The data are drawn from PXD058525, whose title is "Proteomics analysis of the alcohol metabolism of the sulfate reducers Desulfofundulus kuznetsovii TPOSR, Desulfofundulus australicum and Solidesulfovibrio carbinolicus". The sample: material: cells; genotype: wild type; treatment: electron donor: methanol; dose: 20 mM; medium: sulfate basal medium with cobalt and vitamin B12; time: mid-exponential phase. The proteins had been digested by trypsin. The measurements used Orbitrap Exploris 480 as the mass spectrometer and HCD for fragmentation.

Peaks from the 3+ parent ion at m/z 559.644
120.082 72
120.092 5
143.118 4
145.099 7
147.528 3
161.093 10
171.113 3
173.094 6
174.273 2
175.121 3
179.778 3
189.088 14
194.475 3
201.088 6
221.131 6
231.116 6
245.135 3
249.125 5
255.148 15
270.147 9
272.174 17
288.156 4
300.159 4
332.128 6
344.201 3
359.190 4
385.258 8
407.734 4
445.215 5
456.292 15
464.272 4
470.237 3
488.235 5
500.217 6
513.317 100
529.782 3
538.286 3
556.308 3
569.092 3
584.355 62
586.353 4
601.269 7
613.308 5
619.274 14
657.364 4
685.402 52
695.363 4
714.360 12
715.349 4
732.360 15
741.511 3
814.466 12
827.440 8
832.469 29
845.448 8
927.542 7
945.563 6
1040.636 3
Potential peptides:
- TSVAEMLLFTAGAIPR | 0.99
Monoisotopic mass: 1675.8967 Da; Bond coverage: 14 of 15; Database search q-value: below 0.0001; Neutral mass: 1675.910 Da
Identified fragments: 175.121 is y1 +R | 272.174 is y2 +P | 385.258 is y3 +I | 456.292 is y4 +A | 513.317 is y5 +G | 584.355 is y6 +A | 685.402 is y7 +T | 832.469 is y8 +F | 945.563 is y9 +L | 189.088 is b2 +TS | 288.156 is b3 +V | 359.190 is b4 +A | 488.235 is b5 +E | 619.274 is b6 +M | 732.360 is b7 +L | 845.448 is b8 +L | 255.148 is y2-17 | 814.466 is y8-18 | 407.734 is y8-18(2+) | 927.542 is y9-18 | 464.272 is y9-18(2+) | 1040.636 is y10-18 | 270.147 is b3-18 | 601.269 is b6-18 | 714.360 is b7-18 | 827.440 is b8-18 | 161.093 is a2 | 143.118 is VA-28 internal | 145.099 is TA-28 internal | 171.113 is VA internal | 173.094 is TA internal | 201.088 is AE internal | 221.131 is FT-28 internal | 231.116 is FT-18 internal | 245.135 is ML internal | 249.125 is FT internal | 300.159 is VAE internal | 332.128 is AEM internal | 445.215 is AEML internal | 120.082 is immonium F